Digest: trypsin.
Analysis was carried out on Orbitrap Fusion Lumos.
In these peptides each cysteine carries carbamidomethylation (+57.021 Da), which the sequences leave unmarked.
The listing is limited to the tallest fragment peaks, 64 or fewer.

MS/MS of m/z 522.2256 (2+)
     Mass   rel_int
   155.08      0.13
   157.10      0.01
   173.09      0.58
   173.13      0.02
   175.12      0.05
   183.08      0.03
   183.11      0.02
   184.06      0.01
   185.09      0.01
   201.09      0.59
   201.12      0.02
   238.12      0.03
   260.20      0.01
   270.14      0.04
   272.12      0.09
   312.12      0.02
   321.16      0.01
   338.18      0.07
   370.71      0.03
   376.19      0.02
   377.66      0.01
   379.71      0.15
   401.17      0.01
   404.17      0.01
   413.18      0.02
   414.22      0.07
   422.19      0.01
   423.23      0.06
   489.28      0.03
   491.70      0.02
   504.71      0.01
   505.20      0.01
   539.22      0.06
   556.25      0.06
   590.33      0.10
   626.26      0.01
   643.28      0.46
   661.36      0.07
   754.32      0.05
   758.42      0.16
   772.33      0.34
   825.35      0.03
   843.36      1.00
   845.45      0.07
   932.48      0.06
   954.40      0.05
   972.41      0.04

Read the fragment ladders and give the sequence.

Precursor record: m/z 522.2256 | charge 2+ | neutral mass 1042.437 Da.

Here is the y series, read from the C-terminus and starting from water plus a proton (19.018):
y1 175.12: +156.10 = R
y2 338.18: +163.06 = Y
y 556.25: +218.07 = possibly A + M(+15.99), or M + S
y 643.28: +87.03 = S
y 772.33: +129.05 = E
y 843.36: +71.03 = A
y 972.41: +129.05 = E
Intact peptide (MH+) less the final y ion: 71.03 = A

With a proton (1.007) as the starting point, the b ladder from the N-terminus reads:
b2 201.09: +200.08 = possibly A + E
b3 272.12: +71.03 = A
b4 401.17: +129.05 = E

What the steps support is AEAES[gap 218.07]YR; they leave the rest open.

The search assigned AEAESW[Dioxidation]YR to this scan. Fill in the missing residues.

Gap 218.07 -> W[Dioxidation] (218.069)
Peptide mass: 1042.436 Da (calculated).

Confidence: 90%
Peaks accounted for: 173.09 -> a2, 175.12 -> y1, 183.08 -> b2-18, 201.09 -> b2, 272.12 -> b3, 321.16 -> y2-17, 338.18 -> y2, 377.66 -> y5-18(2+), 401.17 -> b4, 413.18 -> y6-18(2+), 422.19 -> y6(2+), 539.22 -> y3-17, 556.25 -> y3, 626.26 -> y4-17, 643.28 -> y4, 754.32 -> y5-18, 772.33 -> y5, 825.35 -> y6-18, 843.36 -> y6, 954.40 -> y7-18, 972.41 -> y7